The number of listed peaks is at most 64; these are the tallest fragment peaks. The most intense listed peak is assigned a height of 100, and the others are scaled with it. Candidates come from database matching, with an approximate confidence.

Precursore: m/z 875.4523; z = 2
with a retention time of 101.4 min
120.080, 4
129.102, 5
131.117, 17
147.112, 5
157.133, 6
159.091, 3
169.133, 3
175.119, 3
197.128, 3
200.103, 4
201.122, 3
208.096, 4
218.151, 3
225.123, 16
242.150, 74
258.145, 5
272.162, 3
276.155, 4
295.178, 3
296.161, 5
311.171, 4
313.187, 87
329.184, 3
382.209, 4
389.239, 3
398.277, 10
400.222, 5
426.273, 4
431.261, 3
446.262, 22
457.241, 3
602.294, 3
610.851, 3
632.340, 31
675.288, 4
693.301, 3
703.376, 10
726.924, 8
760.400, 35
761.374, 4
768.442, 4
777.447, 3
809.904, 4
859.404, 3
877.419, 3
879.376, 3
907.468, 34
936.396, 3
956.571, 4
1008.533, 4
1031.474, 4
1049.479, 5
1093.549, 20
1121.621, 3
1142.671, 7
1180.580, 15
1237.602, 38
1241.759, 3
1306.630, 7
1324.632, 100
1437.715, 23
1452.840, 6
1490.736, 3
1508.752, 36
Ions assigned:
120.080: immonium F
129.102: y1-H2O+
147.112: y1+
159.091: immonium W
200.103: internal QA
201.122: internal IS
225.123: b2-NH3+
242.150: b2+
258.145: y2-H2O+
272.162: internal AIS
276.155: y2+
295.178: b3-H2O+
296.161: b3-NH3+
313.187: b3+
329.184: internal AISG
389.239: y3+
398.277: a4+
400.222: internal QAIS
426.273: b4+
446.262: y4+
632.340: y5+
703.376: y6+
760.400: y7+
809.904: y15-H2O++
907.468: y8+
1093.549: y9+
1180.580: y10+
1237.602: y11+
1306.630: y12-H2O+
1324.632: y12+
1437.715: y13+
1490.736: y14-H2O+
1508.752: y14+
Hits:
#1 LQAISGSWFGAWGLEK (99%)
Modifications: none
Elemental formula: C83H120N20O22
Calculated mass: 1748.8886 Da
Mass error: +0.8 ppm
Cleavages seen: 14 of 15
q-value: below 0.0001
From protein: Long chain acyl-CoA synthetase 9 (KIW84_061175, A0A9D5A3T3)
Further peaks fit a co-eluting peptide: VPTPNVSVVDLVVNVAK (2+, m/z 875.51): b2+ 197.128, y2+ 218.151, y4+ 431.261, y9+ 956.571, b10+ 1008.533, b11+ 1121.621, y11+ 1142.671, y14+ 1452.840

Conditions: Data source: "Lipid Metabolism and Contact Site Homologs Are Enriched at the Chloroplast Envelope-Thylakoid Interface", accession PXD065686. Biological source: Lathyrus oleraceus. Experimental condition: material: chloroplast membrane fraction; extract: sucrose gradient membrane fraction, in-gel tryptic digest. The proteins were cleaved with trypsin. MS used: Orbitrap Eclipse.